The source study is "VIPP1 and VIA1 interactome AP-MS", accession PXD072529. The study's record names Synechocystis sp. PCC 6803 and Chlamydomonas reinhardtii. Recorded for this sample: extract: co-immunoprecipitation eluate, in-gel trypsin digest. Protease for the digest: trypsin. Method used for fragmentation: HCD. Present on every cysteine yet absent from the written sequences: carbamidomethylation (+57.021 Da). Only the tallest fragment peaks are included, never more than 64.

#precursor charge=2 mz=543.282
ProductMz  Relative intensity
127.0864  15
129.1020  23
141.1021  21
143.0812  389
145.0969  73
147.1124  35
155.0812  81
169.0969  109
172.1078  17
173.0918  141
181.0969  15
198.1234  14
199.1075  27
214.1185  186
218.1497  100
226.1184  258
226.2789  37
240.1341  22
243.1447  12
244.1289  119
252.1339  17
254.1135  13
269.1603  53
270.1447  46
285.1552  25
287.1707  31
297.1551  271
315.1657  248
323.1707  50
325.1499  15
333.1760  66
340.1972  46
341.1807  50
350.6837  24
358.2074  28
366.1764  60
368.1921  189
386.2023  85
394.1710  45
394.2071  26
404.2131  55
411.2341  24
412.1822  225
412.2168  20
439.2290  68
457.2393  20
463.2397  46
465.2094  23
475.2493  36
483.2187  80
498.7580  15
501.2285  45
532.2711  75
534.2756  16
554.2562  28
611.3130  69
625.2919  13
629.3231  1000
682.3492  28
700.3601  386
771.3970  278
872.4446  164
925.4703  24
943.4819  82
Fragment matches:
127.09,internal-PG-CO
129.10,y1-H2O
141.10,internal-AP-CO
143.08,b2
145.10,internal-AT-CO
147.11,y1
155.08,internal-PG
169.10,internal-AP
173.09,internal-AT
214.12,b3
218.15,y2
226.12,internal-APG
240.13,internal-AAP
244.13,internal-AAT
287.17,a4
297.16,b4-H2O
315.17,b4
333.18,y3
341.18,internal-TAAP
350.68,y8^2
358.21,a5
368.19,b5-H2O
386.20,b5
404.21,y4
412.18,internal-PGAAD
439.23,b6-H2O
457.24,b6
463.24,y11-H2O^2
475.25,y5
483.22,internal-PGAADA
498.76,y12-H2O^2
532.27,y6
534.28,parent-H2O^2
611.31,b8
629.32,y7
682.35,b9
700.36,y8
771.40,y9
872.44,y10
925.47,y11-H2O
943.48,y11
Match: AAATAAPGAADAK, almost certain, 99%
PTMs: none
Formula: C45H76N14O17
Explained intensity: 89%
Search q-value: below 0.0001
Protein's organism: Chlamydomonas reinhardtii
Observed mass: 1084.549 Da